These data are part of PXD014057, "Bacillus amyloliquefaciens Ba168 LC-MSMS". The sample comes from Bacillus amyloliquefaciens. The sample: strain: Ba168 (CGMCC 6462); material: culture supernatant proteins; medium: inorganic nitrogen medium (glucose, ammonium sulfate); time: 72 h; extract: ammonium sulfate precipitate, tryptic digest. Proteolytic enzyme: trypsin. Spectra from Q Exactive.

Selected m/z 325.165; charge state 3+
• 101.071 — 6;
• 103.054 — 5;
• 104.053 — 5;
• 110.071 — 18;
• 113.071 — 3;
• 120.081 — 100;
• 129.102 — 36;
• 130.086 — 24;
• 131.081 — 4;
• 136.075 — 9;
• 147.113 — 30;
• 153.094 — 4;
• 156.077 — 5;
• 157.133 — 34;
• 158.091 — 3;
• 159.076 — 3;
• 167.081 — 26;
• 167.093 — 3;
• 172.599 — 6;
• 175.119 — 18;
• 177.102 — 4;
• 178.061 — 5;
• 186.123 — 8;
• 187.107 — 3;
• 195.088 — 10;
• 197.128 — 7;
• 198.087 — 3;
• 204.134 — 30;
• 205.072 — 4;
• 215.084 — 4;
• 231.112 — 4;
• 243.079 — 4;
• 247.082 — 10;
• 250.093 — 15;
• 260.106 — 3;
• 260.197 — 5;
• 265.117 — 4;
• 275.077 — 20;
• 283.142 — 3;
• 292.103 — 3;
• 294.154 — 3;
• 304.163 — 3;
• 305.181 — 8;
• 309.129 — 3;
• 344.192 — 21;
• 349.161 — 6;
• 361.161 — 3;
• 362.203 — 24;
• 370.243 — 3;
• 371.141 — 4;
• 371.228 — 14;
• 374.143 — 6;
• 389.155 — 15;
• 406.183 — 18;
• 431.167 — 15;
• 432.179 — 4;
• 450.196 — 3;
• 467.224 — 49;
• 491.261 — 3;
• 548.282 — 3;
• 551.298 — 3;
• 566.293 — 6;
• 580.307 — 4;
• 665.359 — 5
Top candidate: NGHVGFGTGK (prob. 99%)
Monoisotopic mass: 972.4777 Da
Matched intensity: 50%
Cleavages seen: 6 of 9
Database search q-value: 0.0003
Protein's organism: Bacillus amyloliquefaciens
Observed mass: 972.473 Da
Stretches of unproven order: N1-H3, G5-F6
Assigned peaks:
| m/z | ion |
|---|---|
| 147.113 | y1 |
| 204.134 | y2 |
| 305.181 | y3 |
| 153.094 | y3^2 |
| 362.203 | y4 |
| 566.293 | y6 |
| 665.359 | y7 |
| 309.129 | b3 |
| 129.102 | y1-18 |
| 130.086 | y1-17 |
| 186.123 | y2-18 |
| 187.107 | y2-17 |
| 344.192 | y4-18 |
| 172.599 | y4-18^2 |
| 491.261 | y5-18 |
| 548.282 | y6-18 |
| 292.103 | b3-17 |
| 131.081 | int(GT-28) |
| 159.076 | int(GT) |
| 167.093 | int(GH-28) |
| 195.088 | int(GH) |
| 294.154 | int(GHV) |
| 304.163 | int(VGF) |
| 110.071 | Imm-H |
| 120.081 | Imm-F |